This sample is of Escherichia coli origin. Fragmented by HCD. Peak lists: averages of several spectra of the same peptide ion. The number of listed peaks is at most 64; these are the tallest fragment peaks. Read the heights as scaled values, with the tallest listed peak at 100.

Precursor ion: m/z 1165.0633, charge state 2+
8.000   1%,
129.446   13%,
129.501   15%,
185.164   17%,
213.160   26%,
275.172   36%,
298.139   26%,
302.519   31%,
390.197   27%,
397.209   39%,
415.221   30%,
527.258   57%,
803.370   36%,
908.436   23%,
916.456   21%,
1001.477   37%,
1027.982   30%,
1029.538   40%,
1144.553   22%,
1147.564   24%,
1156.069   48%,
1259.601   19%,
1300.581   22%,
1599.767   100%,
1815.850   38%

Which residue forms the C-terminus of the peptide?
K = lysine.

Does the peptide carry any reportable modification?
Modifications to report: none.

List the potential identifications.
VLDSVSEPDKDDLLFEHDGAK
Confidence: very strong

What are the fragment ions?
{"y14": 1599.767, "y5": 527.258, "precursor-H2O^2": 1156.069, "y9": 1029.538, "b4-H2O": 397.209, "y16": 1815.850, "y18^2": 1001.477, "y3": 275.172, "y7": 803.370, "b4": 415.221, "b18^2": 1027.982, "y4": 390.197, "b2": 213.160, "y16^2": 908.436, "y10": 1144.553, "b12": 1300.581, "y8": 916.456, "y11": 1259.601, "a2": 185.164}

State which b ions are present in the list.
b2, b4, b12 and b18.

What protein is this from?
Iron-sulfur cluster assembly protein SufA (sufA, P77667), residues 56 to 76.